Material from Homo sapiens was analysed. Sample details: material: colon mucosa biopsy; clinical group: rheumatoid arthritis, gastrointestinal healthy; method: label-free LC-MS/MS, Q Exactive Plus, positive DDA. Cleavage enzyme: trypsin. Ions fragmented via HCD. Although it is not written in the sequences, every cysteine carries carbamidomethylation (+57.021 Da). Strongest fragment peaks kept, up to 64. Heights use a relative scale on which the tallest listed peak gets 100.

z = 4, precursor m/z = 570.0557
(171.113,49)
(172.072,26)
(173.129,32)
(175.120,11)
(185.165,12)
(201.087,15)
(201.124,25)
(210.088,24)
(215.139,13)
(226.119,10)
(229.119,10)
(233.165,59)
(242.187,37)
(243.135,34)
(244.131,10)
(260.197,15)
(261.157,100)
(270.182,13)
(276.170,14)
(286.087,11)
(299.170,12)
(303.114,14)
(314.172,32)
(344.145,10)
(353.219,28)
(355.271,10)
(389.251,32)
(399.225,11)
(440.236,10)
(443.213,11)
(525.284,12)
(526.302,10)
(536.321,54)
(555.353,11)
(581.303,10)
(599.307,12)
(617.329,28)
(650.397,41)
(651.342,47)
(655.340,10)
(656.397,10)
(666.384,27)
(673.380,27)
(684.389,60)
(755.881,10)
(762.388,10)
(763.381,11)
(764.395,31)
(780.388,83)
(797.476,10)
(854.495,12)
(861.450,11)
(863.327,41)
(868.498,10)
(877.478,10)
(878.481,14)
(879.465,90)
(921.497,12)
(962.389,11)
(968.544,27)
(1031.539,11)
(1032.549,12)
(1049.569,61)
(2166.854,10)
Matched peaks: 171.113: int LG | 172.072: int GN | 201.087: int EA | 201.124: int VE-CO | 215.139: int LE-CO | 229.119: int VE | 242.187: b2 | 243.135: int LE | 244.131: y2-NH3 | 261.157: y2 | 270.182: int GLV | 276.170: int FK | 299.170: int QGL | 303.114: int GNM | 314.172: int LEA | 344.145: int VED | 355.271: b3 | 389.251: y3 | 399.225: int GLVE | 440.236: y7++ | 443.213: int LEAE | 525.284: y9++ | 536.321: y4 | 555.353: b5 | 651.342: y5 | 656.397: a6 | 666.384: b6-H2O | 684.389: b6 | 762.388: y6-H2O | 780.388: y6 | 797.476: b7 | 854.495: b8 | 861.450: y7-H2O | 879.465: y7 | 968.544: b9 | 1031.539: y9-H2O | 1032.549: y9-NH3 | 1049.569: y9
Peptide call: LKLEAELGNMQGLVEDFKNK via the M+1 peak
Reliability: probable, 90%
Monoisotopic mass: 2275.1882 Da | Backbone bonds with an ion: 14 of 19 | Source protein: Keratin, type II cytoskeletal 8 (KRT8, P05787) | Observed mass: 2276.194 Da (M+1 peak)